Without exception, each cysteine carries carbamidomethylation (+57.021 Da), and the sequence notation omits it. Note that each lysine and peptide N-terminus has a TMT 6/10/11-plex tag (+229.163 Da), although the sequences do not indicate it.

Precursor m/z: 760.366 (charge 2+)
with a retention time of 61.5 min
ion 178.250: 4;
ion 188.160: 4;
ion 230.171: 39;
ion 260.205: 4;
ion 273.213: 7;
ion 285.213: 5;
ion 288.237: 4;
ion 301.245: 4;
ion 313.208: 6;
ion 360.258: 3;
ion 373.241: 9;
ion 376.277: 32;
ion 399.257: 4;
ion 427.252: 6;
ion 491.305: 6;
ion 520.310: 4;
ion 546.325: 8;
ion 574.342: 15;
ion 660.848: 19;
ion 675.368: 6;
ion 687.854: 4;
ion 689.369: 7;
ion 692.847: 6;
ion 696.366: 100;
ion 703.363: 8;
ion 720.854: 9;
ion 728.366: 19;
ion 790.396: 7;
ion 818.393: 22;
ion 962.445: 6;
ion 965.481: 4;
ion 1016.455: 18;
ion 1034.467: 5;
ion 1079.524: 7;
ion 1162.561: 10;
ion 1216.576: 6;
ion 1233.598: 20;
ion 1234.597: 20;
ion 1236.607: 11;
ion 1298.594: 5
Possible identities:
1) M[Oxidation]NFEDM[Oxidation]DK	probable
Modified residues: oxidation on M1 and oxidation on M6
Bond coverage: 2 of 7
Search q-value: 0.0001
Protein's organism: Desulfitobacterium hafniense
Precursor neutral mass: 1518.717 Da
Assignments:
- 230.17: intact tag
- 376.28: y1
- 427.25: b2-CH4SO
- 491.31: y2
- 574.34: y3-CH4SO
- 689.37: y4-CH4SO
- 703.36: b4-CH4SO
- 728.37: parent-CH4SO++
- 818.39: b5-CH4SO
- 965.48: y6-CH4SO
- 1079.52: y7-CH4SO

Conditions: Material from Desulfitobacterium hafniense DCB-2 was analysed. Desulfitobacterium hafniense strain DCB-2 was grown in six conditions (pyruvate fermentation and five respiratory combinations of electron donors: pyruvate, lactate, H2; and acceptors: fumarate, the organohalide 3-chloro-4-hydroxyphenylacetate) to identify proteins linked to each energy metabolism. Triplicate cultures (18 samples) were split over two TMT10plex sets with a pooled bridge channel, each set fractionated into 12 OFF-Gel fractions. The sample: strain: DCB-2; material: cells; extract: OFF-Gel peptide fraction; fraction: 01. Digest: trypsin. Spectra were acquired by HCD fragmentation; the instrument was Orbitrap Fusion Lumos.